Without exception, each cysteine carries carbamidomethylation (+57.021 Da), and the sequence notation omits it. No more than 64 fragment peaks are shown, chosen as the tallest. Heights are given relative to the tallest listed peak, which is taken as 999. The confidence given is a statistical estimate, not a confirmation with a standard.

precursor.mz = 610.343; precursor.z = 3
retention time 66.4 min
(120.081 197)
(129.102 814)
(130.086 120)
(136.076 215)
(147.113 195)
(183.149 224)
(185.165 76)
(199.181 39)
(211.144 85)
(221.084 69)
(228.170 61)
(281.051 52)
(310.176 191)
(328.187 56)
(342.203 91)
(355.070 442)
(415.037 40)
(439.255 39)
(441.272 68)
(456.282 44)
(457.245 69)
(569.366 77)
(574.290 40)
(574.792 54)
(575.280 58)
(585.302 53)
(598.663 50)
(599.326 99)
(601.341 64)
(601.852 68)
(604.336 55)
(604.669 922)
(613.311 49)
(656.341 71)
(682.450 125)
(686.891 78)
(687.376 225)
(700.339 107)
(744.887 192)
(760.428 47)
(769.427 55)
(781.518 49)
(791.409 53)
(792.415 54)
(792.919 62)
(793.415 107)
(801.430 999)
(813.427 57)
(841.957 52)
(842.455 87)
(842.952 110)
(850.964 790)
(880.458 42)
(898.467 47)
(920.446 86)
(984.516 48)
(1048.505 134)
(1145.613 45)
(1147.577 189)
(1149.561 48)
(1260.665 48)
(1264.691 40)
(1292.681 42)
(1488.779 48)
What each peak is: 147.113 [y1], 310.176 [y2], 457.245 [y3], 585.302 [y4], 656.341 [y5], 769.427 [y6], 920.446 [y7], 1048.505 [y8], 1147.577 [y9], 574.290 [y9^2+], 1260.665 [y10], 687.376 [y11^2+], 1488.779 [y12], 744.887 [y12^2+], 801.430 [y13^2+], 850.964 [y14^2+], 228.170 [b2], 456.282 [b4], 569.366 [b5], 682.450 [b6], 781.518 [b7], 686.891 [b12^2+], 760.428 [b13^2+], 841.957 [b14^2+], 129.102 [y1-H2O], 130.086 [y1-NH3], 792.919 [y13-NH3^2+], 842.455 [y14-NH3^2+], 211.144 [b2-NH3], 439.255 [b4-NH3], 604.336 [prec-H2O^3+], 604.669 [prec-NH3^3+], 328.187 [internal VID], 342.203 [internal IDL], 441.272 [internal VIDL], 120.081 [Imm-F], 136.076 [Imm-Y], 574.792 [y9^2+ iso1], 793.415 [y13-NH3^2+ iso1], 842.952 [y14-NH3^2+ iso1]
Best hit: KVIDLIVQELAQFYK with a sodium ion in place of a proton (+21.982 Da); the site is not settled
Certainty: good
Not ruled out: none found

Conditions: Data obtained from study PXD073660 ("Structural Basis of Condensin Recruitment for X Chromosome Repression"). This one is from Caenorhabditis elegans. Experimental condition: treatment: BS3 cross-linking; dose: 0.5 mM BS3; extract: in-gel trypsin digest of cross-linked bands. Peptides were produced with trypsin as the protease. Data acquired on Orbitrap Ascend.